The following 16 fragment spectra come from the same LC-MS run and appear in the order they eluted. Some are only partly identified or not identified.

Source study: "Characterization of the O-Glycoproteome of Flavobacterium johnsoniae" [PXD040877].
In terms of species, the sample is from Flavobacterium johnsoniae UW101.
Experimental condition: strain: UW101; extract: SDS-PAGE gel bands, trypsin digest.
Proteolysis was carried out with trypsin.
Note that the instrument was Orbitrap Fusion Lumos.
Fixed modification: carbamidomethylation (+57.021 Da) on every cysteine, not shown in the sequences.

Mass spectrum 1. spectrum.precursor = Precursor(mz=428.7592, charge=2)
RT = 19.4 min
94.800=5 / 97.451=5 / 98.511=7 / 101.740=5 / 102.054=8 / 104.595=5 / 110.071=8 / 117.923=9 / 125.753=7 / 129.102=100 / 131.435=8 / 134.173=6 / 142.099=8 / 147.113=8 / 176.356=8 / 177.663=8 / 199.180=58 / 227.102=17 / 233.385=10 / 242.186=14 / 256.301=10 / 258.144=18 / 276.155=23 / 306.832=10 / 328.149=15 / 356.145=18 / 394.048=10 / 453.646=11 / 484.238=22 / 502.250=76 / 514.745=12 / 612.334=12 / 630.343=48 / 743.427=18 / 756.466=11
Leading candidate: IIKPEEK (very likely, 90%)
Order taken from the database: P4-E5
What each peak is: 102.054 (imm E), 129.102 (y1-H2O), 147.113 (y1), 199.180 (a2), 227.102 (internal PE), 242.186 (internal IK), 258.144 (y2-H2O), 276.155 (y2), 356.145 (internal PEE), 484.238 (y4-H2O), 502.250 (y4), 612.334 (y5-H2O), 630.343 (y5), 743.427 (y6)

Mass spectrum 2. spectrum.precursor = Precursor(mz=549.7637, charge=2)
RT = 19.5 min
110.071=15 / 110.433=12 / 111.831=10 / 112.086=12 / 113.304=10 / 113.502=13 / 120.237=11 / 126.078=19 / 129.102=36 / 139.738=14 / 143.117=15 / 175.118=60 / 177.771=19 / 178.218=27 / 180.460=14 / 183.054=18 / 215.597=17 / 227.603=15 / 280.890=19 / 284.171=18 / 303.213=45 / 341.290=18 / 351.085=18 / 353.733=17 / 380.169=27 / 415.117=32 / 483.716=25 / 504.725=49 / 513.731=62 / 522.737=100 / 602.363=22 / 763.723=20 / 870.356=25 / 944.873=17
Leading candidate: unassigned

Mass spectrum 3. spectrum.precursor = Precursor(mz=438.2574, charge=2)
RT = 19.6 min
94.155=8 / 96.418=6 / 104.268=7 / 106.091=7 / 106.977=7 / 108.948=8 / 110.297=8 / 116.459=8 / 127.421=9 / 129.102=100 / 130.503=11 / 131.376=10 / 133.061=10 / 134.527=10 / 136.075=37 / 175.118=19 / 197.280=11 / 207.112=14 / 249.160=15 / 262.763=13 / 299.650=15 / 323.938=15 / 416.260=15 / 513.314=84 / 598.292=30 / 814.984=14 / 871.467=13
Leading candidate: none found

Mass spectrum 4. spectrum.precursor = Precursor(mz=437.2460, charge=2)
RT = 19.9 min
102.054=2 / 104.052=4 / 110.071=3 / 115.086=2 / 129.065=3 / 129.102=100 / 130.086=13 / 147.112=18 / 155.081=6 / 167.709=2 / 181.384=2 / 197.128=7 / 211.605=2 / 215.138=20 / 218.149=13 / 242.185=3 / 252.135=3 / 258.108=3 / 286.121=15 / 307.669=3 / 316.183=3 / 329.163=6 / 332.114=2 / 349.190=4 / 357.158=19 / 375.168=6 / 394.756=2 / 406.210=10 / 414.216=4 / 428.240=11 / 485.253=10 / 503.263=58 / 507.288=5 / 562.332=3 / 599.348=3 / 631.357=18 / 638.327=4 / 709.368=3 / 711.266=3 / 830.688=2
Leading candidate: EIKPGMAK (near certain, 99%)
Order taken from the database: E1-I2
What each peak is: 102.054 (a1), 104.052 (imm M), 129.102 (y1-H2O), 130.086 (y1-NH3), 147.112 (y1), 155.081 (internal PG), 215.138 (a2), 218.149 (y2), 242.185 (internal IK), 252.135 (y5²⁺), 286.121 (internal PGM), 307.669 (y6-NH3²⁺), 316.183 (y6²⁺), 349.190 (y3), 357.158 (internal PGMA), 406.210 (y4), 414.216 (internal KPGM), 428.240 (p-H2O²⁺), 503.263 (y5), 507.288 (b5-H2O), 631.357 (y6), 638.327 (b6-H2O), 709.368 (b7-H2O)

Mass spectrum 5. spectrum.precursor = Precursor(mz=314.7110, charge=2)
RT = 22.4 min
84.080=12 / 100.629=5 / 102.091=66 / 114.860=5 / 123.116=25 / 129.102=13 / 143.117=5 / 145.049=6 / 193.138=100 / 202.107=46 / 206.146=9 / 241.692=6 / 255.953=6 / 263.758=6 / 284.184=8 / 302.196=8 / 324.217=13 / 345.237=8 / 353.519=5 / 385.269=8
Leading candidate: no peptide assigned

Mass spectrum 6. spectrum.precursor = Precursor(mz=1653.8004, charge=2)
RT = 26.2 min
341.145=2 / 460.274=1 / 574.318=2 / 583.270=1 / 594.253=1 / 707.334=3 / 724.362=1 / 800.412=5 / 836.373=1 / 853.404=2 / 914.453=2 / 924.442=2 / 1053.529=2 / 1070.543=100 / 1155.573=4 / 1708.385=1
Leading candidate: unassigned

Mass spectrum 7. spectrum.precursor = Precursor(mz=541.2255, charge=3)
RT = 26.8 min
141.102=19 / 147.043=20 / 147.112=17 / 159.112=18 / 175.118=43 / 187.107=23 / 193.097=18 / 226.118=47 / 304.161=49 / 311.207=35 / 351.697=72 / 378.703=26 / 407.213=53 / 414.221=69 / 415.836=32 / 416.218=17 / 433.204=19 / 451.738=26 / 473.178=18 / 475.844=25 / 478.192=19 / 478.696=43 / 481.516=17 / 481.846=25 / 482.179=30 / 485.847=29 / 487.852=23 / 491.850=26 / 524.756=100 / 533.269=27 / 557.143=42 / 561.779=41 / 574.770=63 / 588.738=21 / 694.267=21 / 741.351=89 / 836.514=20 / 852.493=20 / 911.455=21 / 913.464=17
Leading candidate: unknown

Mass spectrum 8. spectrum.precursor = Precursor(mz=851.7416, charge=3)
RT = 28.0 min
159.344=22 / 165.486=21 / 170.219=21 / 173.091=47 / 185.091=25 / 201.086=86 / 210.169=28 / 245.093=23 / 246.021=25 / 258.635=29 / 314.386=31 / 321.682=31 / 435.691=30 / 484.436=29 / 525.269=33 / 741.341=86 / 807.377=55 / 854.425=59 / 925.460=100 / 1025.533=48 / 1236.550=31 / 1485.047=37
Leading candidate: AEEPQKEEKETTEVALSESQYK (toss-up, 60%)
What each peak is: 173.091 (a2), 201.086 (b2), 525.269 (y4), 741.341 (y6), 854.425 (y7), 925.460 (y8)

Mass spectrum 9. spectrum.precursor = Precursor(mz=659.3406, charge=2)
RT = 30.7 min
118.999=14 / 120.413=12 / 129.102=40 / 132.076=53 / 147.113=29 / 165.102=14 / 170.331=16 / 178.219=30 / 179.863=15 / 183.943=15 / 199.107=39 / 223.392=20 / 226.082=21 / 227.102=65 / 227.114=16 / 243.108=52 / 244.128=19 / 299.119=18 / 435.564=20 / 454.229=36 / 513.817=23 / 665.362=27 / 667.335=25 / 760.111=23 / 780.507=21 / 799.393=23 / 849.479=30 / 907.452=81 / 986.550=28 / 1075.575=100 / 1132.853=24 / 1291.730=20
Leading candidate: NQPEAINLYQK (likely, 80%)
What each peak is: 129.102 (y1-H2O), 147.113 (y1), 226.082 (b2-NH3), 243.108 (b2), 665.362 (y5), 849.479 (y7), 1075.575 (y9)

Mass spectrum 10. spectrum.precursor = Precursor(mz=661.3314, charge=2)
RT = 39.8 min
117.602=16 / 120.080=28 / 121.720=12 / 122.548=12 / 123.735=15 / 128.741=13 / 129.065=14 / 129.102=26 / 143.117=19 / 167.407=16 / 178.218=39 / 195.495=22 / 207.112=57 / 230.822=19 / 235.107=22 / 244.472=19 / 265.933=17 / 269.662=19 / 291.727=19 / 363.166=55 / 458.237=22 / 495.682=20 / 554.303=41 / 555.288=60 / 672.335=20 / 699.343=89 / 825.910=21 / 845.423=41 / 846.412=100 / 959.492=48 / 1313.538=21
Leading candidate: not identified

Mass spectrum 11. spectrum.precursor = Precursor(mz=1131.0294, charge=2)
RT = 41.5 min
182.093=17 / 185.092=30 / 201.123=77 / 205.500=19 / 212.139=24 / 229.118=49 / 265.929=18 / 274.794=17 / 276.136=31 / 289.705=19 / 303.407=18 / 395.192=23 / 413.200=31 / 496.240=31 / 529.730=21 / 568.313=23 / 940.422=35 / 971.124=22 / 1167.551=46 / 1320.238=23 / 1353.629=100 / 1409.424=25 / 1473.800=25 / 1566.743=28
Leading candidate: DITTTYNVWNIDEEEYKK (very likely, 90%)
Order taken from the database: D1-I2, T3-Y6, N7-V8, N10-I11, D12-K18
What each peak is: 201.123 (a2), 229.118 (b2), 413.200 (b4-H2O), 940.422 (y7), 1167.551 (y9), 1353.629 (y10), 1566.743 (y12)

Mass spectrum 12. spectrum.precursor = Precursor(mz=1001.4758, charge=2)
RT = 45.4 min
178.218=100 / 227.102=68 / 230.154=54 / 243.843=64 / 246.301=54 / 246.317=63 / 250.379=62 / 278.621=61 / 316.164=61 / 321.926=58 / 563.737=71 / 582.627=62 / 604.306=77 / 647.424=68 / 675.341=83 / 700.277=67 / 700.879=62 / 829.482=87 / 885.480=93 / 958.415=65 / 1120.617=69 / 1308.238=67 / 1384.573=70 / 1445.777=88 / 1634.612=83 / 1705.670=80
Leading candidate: AYSVM(+15.99)AMM(+15.99)SIPIAPWSSK (long shot, 25%); else AYSVM(+15.99)AM(+15.99)MSIPIAPWSSK (long shot, 20%); else AYSVMAM(+15.99)M(+15.99)SIPIAPWSSK (long shot, 15%)
What each peak is, assuming the first: 604.306 (y5), 675.341 (y6), 885.480 (y8)

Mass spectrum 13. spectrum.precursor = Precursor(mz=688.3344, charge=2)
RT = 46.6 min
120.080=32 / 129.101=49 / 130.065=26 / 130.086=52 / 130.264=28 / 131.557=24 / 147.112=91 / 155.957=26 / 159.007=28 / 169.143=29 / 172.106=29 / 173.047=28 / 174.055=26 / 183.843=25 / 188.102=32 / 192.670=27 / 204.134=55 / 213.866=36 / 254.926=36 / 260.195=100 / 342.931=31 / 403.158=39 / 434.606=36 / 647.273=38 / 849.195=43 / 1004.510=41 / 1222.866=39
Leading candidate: unknown

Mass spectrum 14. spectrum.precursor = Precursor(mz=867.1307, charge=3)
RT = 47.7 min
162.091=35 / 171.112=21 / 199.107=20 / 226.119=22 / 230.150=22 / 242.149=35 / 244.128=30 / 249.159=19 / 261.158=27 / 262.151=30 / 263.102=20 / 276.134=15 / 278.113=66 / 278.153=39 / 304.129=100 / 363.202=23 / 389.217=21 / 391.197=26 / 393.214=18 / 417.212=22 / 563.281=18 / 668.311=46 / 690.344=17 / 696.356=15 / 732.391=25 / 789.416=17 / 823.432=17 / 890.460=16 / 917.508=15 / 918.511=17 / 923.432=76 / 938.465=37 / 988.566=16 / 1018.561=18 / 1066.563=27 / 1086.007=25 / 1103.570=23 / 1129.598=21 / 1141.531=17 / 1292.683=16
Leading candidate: no confident match

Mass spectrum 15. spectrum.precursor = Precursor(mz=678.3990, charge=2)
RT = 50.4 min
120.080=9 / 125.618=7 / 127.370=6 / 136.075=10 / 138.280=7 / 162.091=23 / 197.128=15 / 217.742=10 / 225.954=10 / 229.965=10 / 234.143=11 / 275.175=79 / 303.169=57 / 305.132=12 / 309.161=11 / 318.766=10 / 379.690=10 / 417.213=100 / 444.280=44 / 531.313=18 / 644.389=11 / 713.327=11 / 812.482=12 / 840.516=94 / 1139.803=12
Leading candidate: no confident match

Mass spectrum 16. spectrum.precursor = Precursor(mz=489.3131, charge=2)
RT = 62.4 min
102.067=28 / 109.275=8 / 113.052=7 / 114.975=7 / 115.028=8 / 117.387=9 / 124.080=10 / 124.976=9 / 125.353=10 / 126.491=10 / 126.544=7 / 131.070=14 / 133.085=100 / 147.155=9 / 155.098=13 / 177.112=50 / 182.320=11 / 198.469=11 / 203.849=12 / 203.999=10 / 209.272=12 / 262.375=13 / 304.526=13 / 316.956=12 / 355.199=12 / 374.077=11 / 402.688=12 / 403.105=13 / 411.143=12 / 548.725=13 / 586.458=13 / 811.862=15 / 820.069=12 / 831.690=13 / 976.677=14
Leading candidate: unidentified